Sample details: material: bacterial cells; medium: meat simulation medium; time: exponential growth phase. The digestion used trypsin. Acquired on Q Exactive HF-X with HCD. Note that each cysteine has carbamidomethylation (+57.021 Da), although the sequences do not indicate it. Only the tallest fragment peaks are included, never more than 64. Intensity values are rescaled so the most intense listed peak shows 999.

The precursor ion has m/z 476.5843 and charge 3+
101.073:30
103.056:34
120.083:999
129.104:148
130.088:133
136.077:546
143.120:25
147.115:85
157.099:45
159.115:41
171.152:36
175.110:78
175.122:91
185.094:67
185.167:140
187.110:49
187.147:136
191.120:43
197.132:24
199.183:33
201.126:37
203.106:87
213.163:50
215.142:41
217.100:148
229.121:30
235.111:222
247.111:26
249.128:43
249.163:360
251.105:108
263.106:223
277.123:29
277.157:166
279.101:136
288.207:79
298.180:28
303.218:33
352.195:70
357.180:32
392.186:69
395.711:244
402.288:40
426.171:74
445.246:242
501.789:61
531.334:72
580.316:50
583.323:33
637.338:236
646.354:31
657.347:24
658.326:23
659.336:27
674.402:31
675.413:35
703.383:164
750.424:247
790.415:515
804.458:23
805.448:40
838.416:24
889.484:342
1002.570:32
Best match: FDYIVSGDEVKR
How sure: high
Precursor error: +15.3 ppm; Bond coverage: 10 of 11; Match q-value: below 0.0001; Order not fixed by the main ion series: F1-D2
Peaks accounted for:
| m/z | ion |
|---|---|
| 175.122 | y_1 |
| 303.218 | y_2 |
| 402.288 | y_3 |
| 531.334 | y_4 |
| 646.354 | y_5 |
| 703.383 | y_6 |
| 352.195 | y_6 2+ |
| 790.415 | y_7 |
| 395.711 | y_7 2+ |
| 889.484 | y_8 |
| 445.246 | y_8 2+ |
| 1002.570 | y_9 |
| 501.789 | y_9 2+ |
| 583.323 | y_10 2+ |
| 263.106 | b_2 |
| 426.171 | b_3 |
| 235.111 | a_2 |
| 159.115 | internal-VS-CO |
| 185.167 | internal-IV-CO |
| 187.110 | internal-VS |
| 201.126 | internal-EV-CO |
| 213.163 | internal-IV |
| 229.121 | internal-EV |
| 249.163 | internal-YI-CO |
| 251.105 | internal-DY-CO |
| 277.157 | internal-YI |
| 279.101 | internal-DY |
| 392.186 | internal-DYI |
| 120.083 | imm(F) |
| 136.077 | imm(Y) |